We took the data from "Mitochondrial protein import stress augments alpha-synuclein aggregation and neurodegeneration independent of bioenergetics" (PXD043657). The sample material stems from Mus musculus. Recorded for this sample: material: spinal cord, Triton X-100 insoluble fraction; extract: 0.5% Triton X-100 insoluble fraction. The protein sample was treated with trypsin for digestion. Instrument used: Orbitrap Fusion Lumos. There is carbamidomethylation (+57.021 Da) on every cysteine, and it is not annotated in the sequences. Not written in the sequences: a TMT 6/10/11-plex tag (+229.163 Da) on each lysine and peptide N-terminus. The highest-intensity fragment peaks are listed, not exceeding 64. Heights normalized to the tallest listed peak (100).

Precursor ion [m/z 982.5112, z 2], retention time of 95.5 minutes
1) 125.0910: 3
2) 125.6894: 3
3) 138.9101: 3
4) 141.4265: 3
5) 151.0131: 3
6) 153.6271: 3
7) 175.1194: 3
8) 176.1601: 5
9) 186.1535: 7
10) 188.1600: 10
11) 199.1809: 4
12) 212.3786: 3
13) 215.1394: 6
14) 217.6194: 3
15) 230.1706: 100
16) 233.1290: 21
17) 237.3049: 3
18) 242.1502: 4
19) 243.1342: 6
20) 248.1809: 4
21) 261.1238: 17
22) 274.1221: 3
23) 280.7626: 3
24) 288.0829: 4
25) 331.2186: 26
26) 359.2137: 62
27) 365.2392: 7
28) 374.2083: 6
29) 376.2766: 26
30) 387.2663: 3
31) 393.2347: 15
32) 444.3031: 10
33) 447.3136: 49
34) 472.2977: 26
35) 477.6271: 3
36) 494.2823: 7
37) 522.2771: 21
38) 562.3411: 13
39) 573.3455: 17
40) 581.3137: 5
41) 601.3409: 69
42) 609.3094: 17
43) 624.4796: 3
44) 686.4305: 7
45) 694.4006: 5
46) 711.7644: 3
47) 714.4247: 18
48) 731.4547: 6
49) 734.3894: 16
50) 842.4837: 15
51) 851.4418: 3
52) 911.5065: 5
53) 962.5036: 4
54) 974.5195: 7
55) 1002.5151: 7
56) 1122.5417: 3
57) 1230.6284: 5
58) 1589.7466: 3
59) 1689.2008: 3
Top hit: ELELQCLDGDDAK (prob. 99%)
Modifications: only the fixed ones | Theoretical neutral mass: 1962.9974 Da | Precursor error: +5.3 ppm | Backbone bonds with an ion: 10 of 12 | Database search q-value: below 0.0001 | Protein: Band 3 anion transport protein (Slc4a1, P04919) | Residues: 898-910 | Species: Mus musculus | Neutral mass: 1963.008 Da | Order not shown by the fragments: L7-D8, G9-D10
Identified fragments: 215.14 (internal LE-CO); 230.17 (cleaved tag); 242.15 (internal LQ); 243.13 (internal LE); 274.12 (internal CL); 288.08 (internal DGD); 331.22 (a1); 359.21 (b1); 376.28 (y1); 444.30 (a2); 447.31 (y2); 472.30 (b2); 562.34 (y3); 573.35 (a3); 601.34 (b3); 686.43 (a4); 714.42 (b4); 734.39 (y5); 842.48 (b5); 962.50 (y7); 974.52 (a6); 1002.52 (b6); 1122.54 (y8); 1230.63 (b8)